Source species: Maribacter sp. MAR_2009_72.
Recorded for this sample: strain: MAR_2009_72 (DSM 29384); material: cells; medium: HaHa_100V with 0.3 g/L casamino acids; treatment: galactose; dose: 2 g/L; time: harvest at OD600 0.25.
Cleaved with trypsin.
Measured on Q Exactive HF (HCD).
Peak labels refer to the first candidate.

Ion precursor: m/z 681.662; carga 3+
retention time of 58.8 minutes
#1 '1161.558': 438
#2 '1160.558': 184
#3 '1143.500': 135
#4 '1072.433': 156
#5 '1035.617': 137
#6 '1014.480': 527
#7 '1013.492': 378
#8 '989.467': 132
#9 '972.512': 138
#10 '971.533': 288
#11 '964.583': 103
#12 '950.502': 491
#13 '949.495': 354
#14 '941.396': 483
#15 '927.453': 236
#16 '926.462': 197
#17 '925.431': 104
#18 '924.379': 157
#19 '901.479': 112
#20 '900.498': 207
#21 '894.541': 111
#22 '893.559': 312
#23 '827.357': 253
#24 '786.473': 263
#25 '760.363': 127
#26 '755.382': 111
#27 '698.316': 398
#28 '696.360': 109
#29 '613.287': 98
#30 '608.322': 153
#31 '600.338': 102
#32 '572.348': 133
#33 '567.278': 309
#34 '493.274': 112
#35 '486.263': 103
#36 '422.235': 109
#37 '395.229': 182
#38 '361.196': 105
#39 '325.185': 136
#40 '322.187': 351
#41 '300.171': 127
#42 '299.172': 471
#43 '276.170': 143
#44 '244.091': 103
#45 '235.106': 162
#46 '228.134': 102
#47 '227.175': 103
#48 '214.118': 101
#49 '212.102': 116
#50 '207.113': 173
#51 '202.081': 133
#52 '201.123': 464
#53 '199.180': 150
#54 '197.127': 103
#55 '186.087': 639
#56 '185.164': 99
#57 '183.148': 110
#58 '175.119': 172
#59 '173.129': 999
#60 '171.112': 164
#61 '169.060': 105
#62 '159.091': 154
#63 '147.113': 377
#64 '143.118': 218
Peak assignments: 147.113: y1; 276.170: b2; 325.185: internal PNL; 395.229: y3; 486.263: b9^2; 567.278: y5; 698.316: y6; 827.357: y7; 900.498: b8; 924.379: y8-NH3; 941.396: y8; 971.533: b9; 1072.433: y9
Peptide call: KFPNLSVNAMNEMGDTFK
Match probability: 0.99
Modifications: none
Monoisotopic mass: 2041.9601 Da
Intensity explained: 23%
Bond coverage: 9 of 17
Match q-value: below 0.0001
Observed mass: 2041.964 Da
Order not fixed by the main ion series: K1-F2, P3-N8, G14-D15, T16-F17